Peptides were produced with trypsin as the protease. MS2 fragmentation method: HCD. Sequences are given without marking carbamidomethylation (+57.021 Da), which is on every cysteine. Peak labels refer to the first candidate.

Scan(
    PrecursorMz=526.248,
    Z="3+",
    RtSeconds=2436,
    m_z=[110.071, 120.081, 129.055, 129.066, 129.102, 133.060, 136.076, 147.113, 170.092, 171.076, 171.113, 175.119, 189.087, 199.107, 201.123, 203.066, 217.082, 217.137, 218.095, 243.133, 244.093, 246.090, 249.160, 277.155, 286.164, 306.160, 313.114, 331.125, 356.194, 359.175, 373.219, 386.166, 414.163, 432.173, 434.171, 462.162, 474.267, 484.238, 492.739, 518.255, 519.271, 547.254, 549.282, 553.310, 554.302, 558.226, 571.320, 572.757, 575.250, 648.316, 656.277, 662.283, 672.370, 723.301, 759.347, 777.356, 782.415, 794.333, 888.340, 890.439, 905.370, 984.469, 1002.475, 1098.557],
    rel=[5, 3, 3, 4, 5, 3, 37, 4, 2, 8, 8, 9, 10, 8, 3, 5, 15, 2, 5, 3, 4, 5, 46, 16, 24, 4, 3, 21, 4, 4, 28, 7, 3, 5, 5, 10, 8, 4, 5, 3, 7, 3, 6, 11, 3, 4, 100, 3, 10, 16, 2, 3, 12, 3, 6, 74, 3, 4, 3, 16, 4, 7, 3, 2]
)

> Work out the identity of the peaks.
{"175.119": "y1", "373.219": "y3", "474.267": "y4", "571.320": "y5", "286.164": "y5^2", "672.370": "y6", "217.082": "b2", "331.125": "b3", "462.162": "b4", "575.250": "b5", "662.283": "b6", "905.370": "b8", "356.194": "y3-NH3", "553.310": "y5-H2O", "277.155": "y5-H2O^2", "782.415": "y7-H2O", "984.469": "y9-H2O", "492.739": "y9-H2O^2", "549.282": "y10-H2O^2", "313.114": "b3-H2O", "558.226": "b5-NH3", "888.340": "b8-NH3", "189.087": "a2", "434.171": "a4", "547.254": "a5", "171.113": "int(TP-CO)", "199.107": "int(TP)", "201.123": "int(LS)", "203.066": "int(SD)", "218.095": "int(NM-CO)", "244.093": "int(DQ)", "246.090": "int(NM)", "359.175": "int(NML)", "432.173": "int(SDQT)"}

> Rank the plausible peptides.
TDNMLSDQTPTPTR, probability 99%

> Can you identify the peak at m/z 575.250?
m/z 575.250 is assigned as b5, that is, the first 5 residues (TDNML), charge 1+.

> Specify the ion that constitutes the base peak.
The peak at m/z 571.320 is assigned to y5, which represents the last 5 residues (PTPTR), charge 1+.

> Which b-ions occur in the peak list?
b2, b3, b4, b5, b6 and b8.